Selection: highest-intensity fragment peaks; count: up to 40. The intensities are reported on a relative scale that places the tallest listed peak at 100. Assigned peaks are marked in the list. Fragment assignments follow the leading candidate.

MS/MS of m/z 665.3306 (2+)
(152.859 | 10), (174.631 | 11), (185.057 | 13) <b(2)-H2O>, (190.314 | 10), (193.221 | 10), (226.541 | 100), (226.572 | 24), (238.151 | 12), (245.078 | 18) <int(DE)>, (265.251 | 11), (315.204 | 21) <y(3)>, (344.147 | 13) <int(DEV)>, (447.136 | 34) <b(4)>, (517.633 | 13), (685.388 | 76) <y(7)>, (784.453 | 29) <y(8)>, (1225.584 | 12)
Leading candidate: DSDEVVPATTPAK
How sure: 90%
Monoisotopic mass: 1328.6460 Da; Precursor mass error: +0.5 ppm; Cleavages seen: 4 of 12; Protein match: Mitochondrial aspartate-glutamate transporter AGC1 (FOMPIDRAFT_1022455, S8FQH4); Position in protein: 16-28; Order not shown by the fragments: D1-E4, P7-T10, P11-K13

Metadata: The sample comes from Fomitopsis pinicola. The sample was digested using trypsin. The mass spectrometer used for acquisition was Orbitrap Exploris 480.